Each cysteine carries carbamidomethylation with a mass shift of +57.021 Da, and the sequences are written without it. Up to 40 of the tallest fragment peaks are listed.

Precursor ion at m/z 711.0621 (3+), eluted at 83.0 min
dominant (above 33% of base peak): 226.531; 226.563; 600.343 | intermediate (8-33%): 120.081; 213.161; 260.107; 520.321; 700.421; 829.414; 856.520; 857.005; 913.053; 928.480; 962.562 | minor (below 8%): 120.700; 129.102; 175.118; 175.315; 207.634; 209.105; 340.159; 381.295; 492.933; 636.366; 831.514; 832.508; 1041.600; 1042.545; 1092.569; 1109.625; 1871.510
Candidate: HAVLVPTIMQLVNDPVTQR, 90%
Mods: none | Elemental formula: C94H159N27O27S | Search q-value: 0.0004 | Neutral mass: 2130.164 Da | Residues whose order the peaks leave open: H1-A2, V3-V5, P6-I8, M9-L11, N13-D14, P15-Q18
Identified fragments: 175.118 (y1), 209.105 (b2), 520.321 (b5), 600.343 (y5), 700.421 (b7-H2O), 829.414 (y7), 831.514 (b8), 928.480 (y8)

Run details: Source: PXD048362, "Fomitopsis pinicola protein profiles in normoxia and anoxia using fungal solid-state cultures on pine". The sample was prepared from Fomitopsis pinicola. Digest: trypsin. Acquisition was done on Orbitrap Exploris 480.